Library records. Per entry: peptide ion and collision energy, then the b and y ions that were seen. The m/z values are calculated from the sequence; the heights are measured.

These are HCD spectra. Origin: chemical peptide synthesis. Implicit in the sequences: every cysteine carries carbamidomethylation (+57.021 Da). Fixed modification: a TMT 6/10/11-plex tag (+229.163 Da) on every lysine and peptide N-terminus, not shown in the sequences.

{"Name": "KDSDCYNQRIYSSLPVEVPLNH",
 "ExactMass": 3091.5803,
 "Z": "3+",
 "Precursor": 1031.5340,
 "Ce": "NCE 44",
 "msms": [[156.077, 1.000, "y1"], [270.120, 0.530, "y2"], [351.731, 0.080, "b2^2+"], [383.204, 0.080, "y3"], [452.761, 0.100, "b4^2+"], [480.257, 0.270, "y4"], [532.776, 0.040, "b5^2+"], [587.428, 0.140, "b1"], [614.308, 0.020, "b6^2+"], [671.329, 0.050, "b7^2+"], [702.455, 0.260, "b2"], [735.358, 0.060, "b8^2+"], [789.487, 0.020, "b3"], [813.409, 0.060, "b9^2+"], [904.514, 0.230, "b4"], [951.483, 0.020, "b11^2+"], [994.999, 0.030, "b12^2+"], [1038.515, 0.100, "b13^2+"], [1064.545, 0.020, "b5"], [1095.057, 0.050, "b14^2+"], [1143.583, 0.030, "b15^2+"], [1193.117, 0.020, "b16^2+"], [1257.639, 0.050, "b17^2+"], [1341.651, 0.030, "b7"]]}

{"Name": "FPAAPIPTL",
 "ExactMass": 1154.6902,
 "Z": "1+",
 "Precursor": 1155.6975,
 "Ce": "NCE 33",
 "msms": [[233.150, 0.030, "y2"], [330.202, 0.470, "y3"], [377.239, 0.720, "b1"], [443.286, 0.010, "y4"], [474.291, 0.080, "b2"], [540.339, 0.100, "y5"], [545.328, 0.450, "b3"], [611.376, 0.040, "y6"], [616.366, 1.000, "b4"], [713.418, 0.190, "b5"], [779.466, 0.130, "y8"], [826.502, 0.500, "b6"], [1024.603, 0.050, "b8"]]}

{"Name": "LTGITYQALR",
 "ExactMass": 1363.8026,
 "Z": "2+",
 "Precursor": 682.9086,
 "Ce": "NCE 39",
 "msms": [[175.119, 1.000, "y1"], [288.203, 0.110, "y2"], [343.254, 0.670, "b1"], [359.240, 0.110, "y3"], [444.302, 0.240, "b2"], [487.299, 0.080, "y4"], [501.323, 0.350, "b3"], [614.407, 0.510, "b4"], [650.362, 0.110, "y5"], [715.455, 0.740, "b5"], [751.410, 0.190, "y6"], [864.494, 0.050, "y7"], [878.518, 0.230, "b6"], [921.515, 0.260, "y8"], [1006.577, 0.240, "b7"], [1022.563, 0.610, "y9"], [1077.614, 0.190, "b8"], [1190.698, 0.100, "b9"]]}

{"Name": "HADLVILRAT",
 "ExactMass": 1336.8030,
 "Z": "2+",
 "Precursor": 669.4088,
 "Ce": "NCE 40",
 "msms": [[120.066, 0.070, "y1"], [191.103, 0.050, "y2"], [347.204, 0.120, "y3"], [367.229, 0.540, "b1"], [383.226, 0.220, "b5^2+"], [438.266, 0.150, "b2"], [439.768, 0.080, "b6^2+"], [460.288, 0.110, "y4"], [553.293, 1.000, "b3"], [573.372, 0.090, "y5"], [574.361, 0.270, "b8^2+"], [609.880, 0.040, "b9^2+"], [666.377, 0.760, "b4"], [672.440, 0.110, "y6"], [765.446, 0.870, "b5"], [785.524, 0.860, "y7"], [878.530, 0.310, "b6"], [900.551, 0.130, "y8"], [971.588, 0.280, "y9"], [991.614, 0.070, "b7"]]}

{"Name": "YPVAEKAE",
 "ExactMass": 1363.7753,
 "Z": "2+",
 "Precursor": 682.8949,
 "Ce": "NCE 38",
 "msms": [[393.234, 0.940, "b1"], [490.286, 0.050, "b2"], [573.850, 0.140, "b6^2+"], [576.355, 0.150, "y3"], [589.355, 0.080, "b3"], [609.368, 0.080, "b7^2+"], [660.392, 0.080, "b4"], [705.398, 0.110, "y4"], [776.435, 0.240, "y5"], [789.434, 0.070, "b5"], [875.504, 0.040, "y6"], [972.556, 1.000, "y7"]]}

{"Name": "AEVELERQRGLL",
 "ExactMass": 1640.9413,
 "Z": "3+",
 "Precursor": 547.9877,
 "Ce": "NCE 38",
 "msms": [[132.102, 0.455, "y1"], [301.207, 0.182, "b1"], [371.738, 0.545, "y6^2+"], [430.250, 0.727, "b2"], [436.259, 0.364, "y7^2+"], [492.801, 1.000, "y8^2+"], [528.798, 0.182, "b7^2+"], [529.318, 0.636, "b3"], [586.367, 0.091, "y5"], [606.857, 0.182, "y10^2+"], [658.361, 0.545, "b4"], [771.445, 0.091, "b5"]]}

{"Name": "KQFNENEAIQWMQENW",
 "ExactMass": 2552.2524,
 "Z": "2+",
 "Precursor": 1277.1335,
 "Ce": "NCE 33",
 "msms": [[205.097, 0.040, "y1"], [319.140, 0.080, "y2"], [448.183, 0.020, "y3"], [576.241, 0.050, "y4"], [587.428, 0.100, "b1"], [707.282, 0.030, "y5"], [710.385, 0.520, "b8^2+"], [715.487, 0.070, "b2"], [766.927, 0.500, "b9^2+"], [830.957, 1.000, "b10^2+"], [862.555, 0.050, "b3"], [923.996, 0.230, "b11^2+"], [976.598, 0.050, "b4"], [989.516, 0.110, "b12^2+"], [1053.546, 0.080, "b13^2+"], [1105.641, 0.060, "b5"], [1118.067, 0.070, "b14^2+"], [1175.089, 0.030, "b15^2+"], [1219.684, 0.060, "b6"], [1348.726, 0.110, "b7"], [1419.763, 0.140, "b8"], [1532.847, 0.130, "b9"], [1660.906, 0.060, "b10"]]}

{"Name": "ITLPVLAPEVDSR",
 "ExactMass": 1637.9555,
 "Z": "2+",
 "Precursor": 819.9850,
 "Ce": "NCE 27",
 "msms": [[175.119, 0.050, "y1"], [262.151, 1.000, "y2"], [343.254, 0.370, "b1"], [377.178, 0.030, "y3"], [444.302, 0.240, "b2"], [476.246, 0.090, "y4"], [557.386, 0.720, "b3"], [702.342, 0.120, "y6"], [753.507, 0.120, "b5"], [773.379, 0.100, "y7"], [866.591, 0.210, "b6"], [886.463, 0.070, "y8"], [937.628, 0.280, "b7"], [1082.584, 0.740, "y10"], [1163.724, 0.060, "b9"], [1195.668, 0.080, "y11"], [1296.716, 0.270, "y12"], [1377.819, 0.310, "b11"]]}